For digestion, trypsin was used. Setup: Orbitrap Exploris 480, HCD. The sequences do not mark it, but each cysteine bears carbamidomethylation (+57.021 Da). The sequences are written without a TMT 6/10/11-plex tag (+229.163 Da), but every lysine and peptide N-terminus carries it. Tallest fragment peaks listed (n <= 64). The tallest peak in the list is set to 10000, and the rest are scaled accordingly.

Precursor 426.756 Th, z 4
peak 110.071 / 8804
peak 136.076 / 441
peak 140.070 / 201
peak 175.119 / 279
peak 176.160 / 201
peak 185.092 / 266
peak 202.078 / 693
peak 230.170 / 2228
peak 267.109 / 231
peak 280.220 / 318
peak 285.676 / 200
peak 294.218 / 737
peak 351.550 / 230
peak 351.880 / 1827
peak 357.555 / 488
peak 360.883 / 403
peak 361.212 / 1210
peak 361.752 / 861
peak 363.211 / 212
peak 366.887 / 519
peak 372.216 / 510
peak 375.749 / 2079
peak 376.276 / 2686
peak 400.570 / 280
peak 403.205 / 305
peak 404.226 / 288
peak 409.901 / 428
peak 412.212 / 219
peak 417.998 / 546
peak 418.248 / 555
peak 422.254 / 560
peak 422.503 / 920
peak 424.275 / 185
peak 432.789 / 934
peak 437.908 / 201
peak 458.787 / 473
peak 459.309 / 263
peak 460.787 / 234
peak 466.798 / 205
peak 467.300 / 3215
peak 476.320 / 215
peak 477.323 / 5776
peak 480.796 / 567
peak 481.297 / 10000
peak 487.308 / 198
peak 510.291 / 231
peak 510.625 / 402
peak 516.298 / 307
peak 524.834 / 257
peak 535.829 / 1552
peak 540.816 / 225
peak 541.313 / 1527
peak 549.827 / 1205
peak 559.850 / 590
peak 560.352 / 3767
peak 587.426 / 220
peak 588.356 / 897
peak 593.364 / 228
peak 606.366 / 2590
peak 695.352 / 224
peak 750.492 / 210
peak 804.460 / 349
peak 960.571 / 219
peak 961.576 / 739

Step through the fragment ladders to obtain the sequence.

In neutral form, the 4+ precursor at m/z 426.756 has a mass of 1702.995 Da.

Reading from the C-terminal end, the y series starts at water plus a proton (19.018):
y1 376.276: +357.258 = K(+229.16)
y2 477.323: +101.047 = T
y3 606.366: +129.043 = E
From: last y ion; to: whole peptide (MH+); difference: 1097.64 = an unresolved gap

Series: b; read from: N-terminus; start: a proton (1.007):
b1 587.426: +586.419 = K(+229.16) with the terminal +229.16
b2 750.492: +163.066 = Y

Given the precursor mass, the b ion at 750.492 and the y ion at 606.366 break bonds that are 348.15 apart: an unresolved gap

So far the sequence reads KY[348.15 Da]ETK, with masses in place of the unread parts.

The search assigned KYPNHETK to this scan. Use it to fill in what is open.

348.15 Da is PNH, whose residues add up to 348.155.
The whole peptide comes to 1702.997 Da, against 1702.995 measured.

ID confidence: 99%
Assignments: 110.071 immonium H, 136.076 immonium Y, 230.170 cleaved tag, 267.109 int HE, 294.218 b1++, 363.211 y4-H2O++, 366.887 b5+++, 372.216 y4++, 375.749 b2++, 376.276 y1, 409.901 b6+++, 422.254 precursor-H2O++++, 422.503 precursor-NH3++++, 424.275 b3++, 459.309 y2-H2O, 477.323 y2, 481.297 b4++, 540.816 b5-H2O++, 541.313 b5-NH3++, 549.827 b5++, 587.426 b1, 588.356 y3-H2O, 606.366 y3, 750.492 b2